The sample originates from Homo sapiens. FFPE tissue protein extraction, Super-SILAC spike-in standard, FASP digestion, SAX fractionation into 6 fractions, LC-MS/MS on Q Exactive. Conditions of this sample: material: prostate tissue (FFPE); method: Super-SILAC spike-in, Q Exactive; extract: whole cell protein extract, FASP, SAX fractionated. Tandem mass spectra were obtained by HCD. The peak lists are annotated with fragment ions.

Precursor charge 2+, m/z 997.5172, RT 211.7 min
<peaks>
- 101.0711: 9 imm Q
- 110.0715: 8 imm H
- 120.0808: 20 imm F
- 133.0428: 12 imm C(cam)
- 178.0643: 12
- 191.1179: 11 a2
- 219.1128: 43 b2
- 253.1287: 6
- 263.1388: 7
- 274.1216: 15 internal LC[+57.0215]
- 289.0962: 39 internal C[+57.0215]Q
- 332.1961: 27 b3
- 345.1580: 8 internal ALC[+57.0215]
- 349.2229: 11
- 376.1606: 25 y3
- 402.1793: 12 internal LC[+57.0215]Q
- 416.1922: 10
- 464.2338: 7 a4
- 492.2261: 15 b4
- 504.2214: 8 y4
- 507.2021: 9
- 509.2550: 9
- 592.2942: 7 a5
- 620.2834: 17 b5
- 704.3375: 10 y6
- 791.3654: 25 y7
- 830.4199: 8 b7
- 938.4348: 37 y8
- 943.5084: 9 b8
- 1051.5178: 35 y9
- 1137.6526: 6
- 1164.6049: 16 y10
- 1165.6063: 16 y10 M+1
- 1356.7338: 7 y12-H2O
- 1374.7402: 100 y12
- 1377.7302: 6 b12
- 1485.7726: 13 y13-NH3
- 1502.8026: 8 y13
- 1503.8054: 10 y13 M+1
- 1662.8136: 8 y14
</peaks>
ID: FALC[+57.0215]QPLLLFSSLQHGY - 99%
Elemental formula: C94H140N22O24S | Calculated monoisotopic mass: 1993.0132 Da | Precursor mass error: +3.4 ppm | Matched intensity: 89% | Bond coverage: 12 of 16 | Taxon: Homo sapiens | Observed mass: 1993.020 Da | Order not fixed by the main ion series: F1-A2, P6-L7, H15-Y17